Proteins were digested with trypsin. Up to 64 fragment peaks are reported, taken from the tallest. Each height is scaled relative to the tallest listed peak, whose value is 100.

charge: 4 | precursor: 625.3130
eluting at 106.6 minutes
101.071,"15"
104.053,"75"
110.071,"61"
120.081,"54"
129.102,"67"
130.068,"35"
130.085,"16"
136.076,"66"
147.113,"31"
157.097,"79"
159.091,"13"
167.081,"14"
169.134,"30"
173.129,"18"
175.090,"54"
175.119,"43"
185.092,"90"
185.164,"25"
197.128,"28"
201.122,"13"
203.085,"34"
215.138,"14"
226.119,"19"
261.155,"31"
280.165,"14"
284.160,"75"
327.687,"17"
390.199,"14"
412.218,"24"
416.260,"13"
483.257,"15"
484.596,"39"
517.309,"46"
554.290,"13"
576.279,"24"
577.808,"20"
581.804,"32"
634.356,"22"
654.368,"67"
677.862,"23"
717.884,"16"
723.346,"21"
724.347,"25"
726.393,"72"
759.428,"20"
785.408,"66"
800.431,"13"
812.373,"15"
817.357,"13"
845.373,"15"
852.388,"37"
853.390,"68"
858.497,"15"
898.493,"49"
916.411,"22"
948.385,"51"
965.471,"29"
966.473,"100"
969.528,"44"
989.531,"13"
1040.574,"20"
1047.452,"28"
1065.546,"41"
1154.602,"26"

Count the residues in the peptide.
23 residues in total.

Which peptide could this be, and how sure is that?
MAEYTHSAGVPSLNAALMHTLQR [0.99]

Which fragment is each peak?
175.119	y1
416.260	y3
517.309	y4
654.368	y5
327.687	y5++
785.408	y6
898.493	y7
969.528	y8
1040.574	y9
1154.602	y10
577.808	y10++
634.356	y11++
677.862	y12++
726.393	y13++
484.596	y13+++
203.085	b2
948.385	b9
1047.452	b10
717.884	y13-NH3++
175.090	a2
129.102	internal GV-CO
157.097	internal GV
169.134	internal VP-CO
173.129	internal SL-CO
197.128	internal VP
201.122	internal SL
215.138	internal TL
412.218	internal PSLN
483.257	internal PSLNA
554.290	internal PSLNAA
101.071	imm(Q)
104.053	imm(M)
110.071	imm(H)
136.076	imm(Y)
Further peaks fit a co-eluting peptide: SPVIEFWENK/2 at m/z 624.82, with y1 147.113, b2 185.092, y2 261.155, b3 284.160, y3 390.199, y4 576.279, y5 723.346, y6 852.388, y7 965.471